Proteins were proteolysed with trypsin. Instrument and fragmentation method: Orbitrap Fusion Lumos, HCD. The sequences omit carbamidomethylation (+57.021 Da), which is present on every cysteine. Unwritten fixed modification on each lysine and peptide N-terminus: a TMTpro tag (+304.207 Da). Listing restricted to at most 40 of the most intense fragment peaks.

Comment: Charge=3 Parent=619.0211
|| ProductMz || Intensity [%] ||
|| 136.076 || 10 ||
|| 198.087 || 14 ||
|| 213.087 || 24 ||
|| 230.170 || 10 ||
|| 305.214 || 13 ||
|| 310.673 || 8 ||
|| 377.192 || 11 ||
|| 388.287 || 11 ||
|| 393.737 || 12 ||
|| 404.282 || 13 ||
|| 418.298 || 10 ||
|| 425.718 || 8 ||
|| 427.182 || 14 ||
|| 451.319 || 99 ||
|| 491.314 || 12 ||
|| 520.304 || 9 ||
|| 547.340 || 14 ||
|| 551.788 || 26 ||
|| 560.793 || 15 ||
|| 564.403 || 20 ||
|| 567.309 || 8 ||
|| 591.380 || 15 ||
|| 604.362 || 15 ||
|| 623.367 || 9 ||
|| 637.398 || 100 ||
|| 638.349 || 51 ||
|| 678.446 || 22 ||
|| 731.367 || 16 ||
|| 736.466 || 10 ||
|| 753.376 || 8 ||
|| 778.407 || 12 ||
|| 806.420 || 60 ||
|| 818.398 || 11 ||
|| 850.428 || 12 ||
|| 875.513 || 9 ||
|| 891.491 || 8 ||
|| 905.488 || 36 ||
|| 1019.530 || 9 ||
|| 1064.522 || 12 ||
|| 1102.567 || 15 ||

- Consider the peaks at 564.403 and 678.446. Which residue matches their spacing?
  It works out to 114.043, which fits asparagine (N) (residue mass 114.043).

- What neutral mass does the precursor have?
  Computed: 1854.041 Da. Method: (m/z − 1.00728) × 3.

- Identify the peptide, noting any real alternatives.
  VSM(ox)PDVDLNLK (99%)

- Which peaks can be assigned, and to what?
  451.319 y1 | 564.403 y2 | 678.446 y3 | 404.282 b1 | 491.314 b2 | 638.349 b3 | 850.428 b5 | 1064.522 b7 | 427.182 int PDVD | 305.214 tag ion

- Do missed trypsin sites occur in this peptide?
  It has none.

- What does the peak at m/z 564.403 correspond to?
  That's y2 at m/z 564.403, in other words the last 2 residues (LK), charge 1+.